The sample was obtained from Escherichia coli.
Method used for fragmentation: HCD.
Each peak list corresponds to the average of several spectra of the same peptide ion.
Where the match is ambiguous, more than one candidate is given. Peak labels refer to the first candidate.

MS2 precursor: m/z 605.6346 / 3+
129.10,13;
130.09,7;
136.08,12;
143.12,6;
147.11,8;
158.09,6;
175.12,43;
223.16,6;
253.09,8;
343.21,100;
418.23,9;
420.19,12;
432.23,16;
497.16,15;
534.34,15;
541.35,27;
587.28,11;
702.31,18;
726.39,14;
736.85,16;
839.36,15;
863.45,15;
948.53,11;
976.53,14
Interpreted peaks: a(2)+ at 143.12 | y(1)-NH3+ at 158.09 | y(1)+ at 175.12 | HD internal at 253.09 | y(3)+ at 343.21 | y(7)++ at 420.19 | b(8)++ at 432.23 | HDED internal at 497.16 | y(5)+ at 587.28 | y(6)+ at 702.31 | b(7)+ at 726.39 | b(13)++ at 736.85 | y(7)+ at 839.36 | b(8)+ at 863.45 | a(9)+ at 948.53 | b(9)+ at 976.53
Leading candidate: GLNREGVHLHDEDPAR - high
Modifications: none
Molecular formula: C75H119N27O26
Monoisotopic mass: 1813.8820 Da
Explained intensity: 77%
Bond coverage: 7 of 15
Taxon: Escherichia coli